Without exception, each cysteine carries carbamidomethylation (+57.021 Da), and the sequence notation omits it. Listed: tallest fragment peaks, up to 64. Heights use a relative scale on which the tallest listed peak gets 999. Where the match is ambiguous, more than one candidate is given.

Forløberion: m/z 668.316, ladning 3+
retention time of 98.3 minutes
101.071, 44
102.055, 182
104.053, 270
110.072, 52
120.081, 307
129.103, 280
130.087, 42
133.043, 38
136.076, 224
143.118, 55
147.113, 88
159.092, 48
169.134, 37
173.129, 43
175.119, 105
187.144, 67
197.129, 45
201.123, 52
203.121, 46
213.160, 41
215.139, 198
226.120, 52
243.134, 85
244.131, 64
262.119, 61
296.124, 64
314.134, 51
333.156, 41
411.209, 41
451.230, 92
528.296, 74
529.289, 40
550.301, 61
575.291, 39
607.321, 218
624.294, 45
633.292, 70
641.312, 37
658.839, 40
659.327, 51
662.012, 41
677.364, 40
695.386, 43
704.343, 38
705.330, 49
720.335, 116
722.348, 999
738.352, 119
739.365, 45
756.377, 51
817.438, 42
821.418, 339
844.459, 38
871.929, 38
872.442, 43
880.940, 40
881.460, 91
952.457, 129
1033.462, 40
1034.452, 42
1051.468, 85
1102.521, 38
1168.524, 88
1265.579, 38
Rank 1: ELAFNYPSEMVN(deam)GVFER
Estimated confidence: confident, 99%
Explained intensity: 70%
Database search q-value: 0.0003
Observed mass: 2001.926 Da
Matched peaks: 175.119 y1; 451.230 y3; 226.120 y3++; 550.301 y4; 607.321 y5; 722.348 y6; 821.418 y7; 411.209 y7++; 952.457 y8; 1168.524 y10; 1265.579 y11; 633.292 y11++; 243.134 b2; 575.291 b5; 738.352 b6; 1051.468 b9; 704.343 y6-H2O; 705.330 y6-NH3; 624.294 y11-H2O++; 720.335 b6-H2O; 1033.462 b9-H2O; 1034.452 b9-NH3; 102.055 a1; 215.139 a2; 262.119 int. FN; 296.124 int. PSE-H2O; 314.134 int. PSE; 333.156 int. AFN; 104.053 imm. M; 120.081 imm. F; 136.076 imm. Y

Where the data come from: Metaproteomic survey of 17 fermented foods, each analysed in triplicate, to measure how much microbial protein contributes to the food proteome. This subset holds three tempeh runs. Sample conditions: material: tempeh; extract: SDS lysate, S-Trap tryptic peptides. Proteins were proteolysed with trypsin. The fragmentation method was HCD, and the measurements were made on Orbitrap Exploris 480.